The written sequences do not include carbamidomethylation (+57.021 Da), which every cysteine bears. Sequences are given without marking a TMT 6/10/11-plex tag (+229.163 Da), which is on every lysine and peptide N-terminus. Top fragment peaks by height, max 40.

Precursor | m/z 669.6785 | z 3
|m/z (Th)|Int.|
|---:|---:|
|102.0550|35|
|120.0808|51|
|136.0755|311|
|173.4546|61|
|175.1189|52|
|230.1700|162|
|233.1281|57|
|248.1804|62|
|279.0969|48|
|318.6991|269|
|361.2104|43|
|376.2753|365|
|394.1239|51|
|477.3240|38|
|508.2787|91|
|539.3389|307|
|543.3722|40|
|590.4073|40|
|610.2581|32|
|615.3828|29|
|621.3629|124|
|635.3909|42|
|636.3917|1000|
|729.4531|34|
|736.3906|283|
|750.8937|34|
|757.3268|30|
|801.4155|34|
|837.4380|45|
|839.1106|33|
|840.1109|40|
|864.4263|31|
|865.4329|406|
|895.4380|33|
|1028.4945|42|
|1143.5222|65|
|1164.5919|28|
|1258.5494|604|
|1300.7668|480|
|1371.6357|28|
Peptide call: MFLDEYDDIPYK - 0.99
Mods: only the fixed ones
Molecular formula: C88[13C]8H141N15[15N]2O27S
Precursor error: +1.2 ppm
Cleavages seen: 11 of 11
Protein: Dynein axonemal heavy chain 1 (DNAH1, Q9P2D7)
Observed mass: 2006.014 Da
Interpreted peaks:
102.06,immonium E
120.08,immonium F
136.08,immonium Y
230.17,intact tag
279.10,internal-YD
318.70,y3++
361.21,b1
376.28,y1
394.12,internal-YDD
508.28,b2
539.34,y2
621.36,b3
636.39,y3
736.39,b4
837.44,a5
865.43,b5
1028.49,b6
1143.52,b7
1258.55,b8
1371.64,b9

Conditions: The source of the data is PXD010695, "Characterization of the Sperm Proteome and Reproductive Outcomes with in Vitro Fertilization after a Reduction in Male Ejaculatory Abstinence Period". Sample source (organism): Homo sapiens. Conditions of this sample: material: sperm from semen; clinical group: normal. Digestion protease: trypsin. For these measurements the instrument was Orbitrap Fusion and fragmentation was done by HCD.